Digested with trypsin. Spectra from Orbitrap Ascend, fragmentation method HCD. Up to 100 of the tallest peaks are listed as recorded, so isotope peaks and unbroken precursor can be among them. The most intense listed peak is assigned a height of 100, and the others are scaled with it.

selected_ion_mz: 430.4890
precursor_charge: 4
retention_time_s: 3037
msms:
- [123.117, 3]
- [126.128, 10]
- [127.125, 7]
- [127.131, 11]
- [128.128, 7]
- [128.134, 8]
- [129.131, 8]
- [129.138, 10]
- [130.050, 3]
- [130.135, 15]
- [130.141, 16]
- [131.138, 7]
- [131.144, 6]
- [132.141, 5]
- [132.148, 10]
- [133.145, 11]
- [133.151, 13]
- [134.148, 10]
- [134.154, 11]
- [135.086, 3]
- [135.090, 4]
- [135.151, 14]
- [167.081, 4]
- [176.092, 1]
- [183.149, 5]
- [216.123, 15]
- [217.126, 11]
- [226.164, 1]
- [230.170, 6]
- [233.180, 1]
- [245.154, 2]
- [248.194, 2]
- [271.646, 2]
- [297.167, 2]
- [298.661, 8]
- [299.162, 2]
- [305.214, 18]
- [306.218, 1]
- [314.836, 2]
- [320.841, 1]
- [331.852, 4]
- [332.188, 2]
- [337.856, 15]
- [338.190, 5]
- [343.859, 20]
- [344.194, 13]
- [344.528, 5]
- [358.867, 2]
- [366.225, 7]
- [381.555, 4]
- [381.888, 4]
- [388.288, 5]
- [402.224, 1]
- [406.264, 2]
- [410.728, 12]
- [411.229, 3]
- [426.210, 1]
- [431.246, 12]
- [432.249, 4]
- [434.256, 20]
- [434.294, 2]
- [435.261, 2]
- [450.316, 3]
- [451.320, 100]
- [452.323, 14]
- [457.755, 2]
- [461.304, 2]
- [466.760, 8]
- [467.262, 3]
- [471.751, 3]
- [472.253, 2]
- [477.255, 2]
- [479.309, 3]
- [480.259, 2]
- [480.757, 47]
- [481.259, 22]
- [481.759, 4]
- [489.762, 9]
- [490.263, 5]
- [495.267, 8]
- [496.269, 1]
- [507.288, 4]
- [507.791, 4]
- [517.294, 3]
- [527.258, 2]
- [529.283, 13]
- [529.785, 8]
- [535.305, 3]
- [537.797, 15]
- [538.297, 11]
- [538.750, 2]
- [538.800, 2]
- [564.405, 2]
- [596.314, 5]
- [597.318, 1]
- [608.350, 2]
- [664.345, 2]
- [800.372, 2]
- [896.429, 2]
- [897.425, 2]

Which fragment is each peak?
y1 (451.320), y1++ (226.164), y2 (564.405), b1 (434.256), b2 (535.305), b3 (664.345), b4++ (410.728), y1-NH3 (434.294), y6-H3PO4++ (479.309), b2-H2O (517.294), b6-H3PO4++ (480.757), b7-H3PO4++ (529.283), a1 (406.264), cleaved tag (305.214), reporter (126.128), reporter (127.125), reporter (127.131), reporter (128.128), reporter (128.134), reporter (129.131), reporter (129.138), reporter (130.135), reporter (130.141), reporter (131.138), reporter (131.144), reporter (132.141), reporter (132.148), reporter (133.145), reporter (133.151), reporter (134.148), reporter (134.154), reporter (135.151), cleaved tag M+1 (306.218), b4++ M+1 (411.229), b1 M+1 (435.261), y1 M+1 (452.323), b6-H3PO4++ M+1 (481.259), b6-H3PO4++ M+2 (481.759), b7-H3PO4++ M+1 (529.785)

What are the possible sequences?
(tmtpro)-ETERAS(ph)PIK(tmtpro)
Reliability: 99%
Also possible: none in contention

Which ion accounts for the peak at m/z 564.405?
m/z 564.405 is identified as y2, representing the last 2 residues (IK), charge 1+.

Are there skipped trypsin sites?
1: after R4.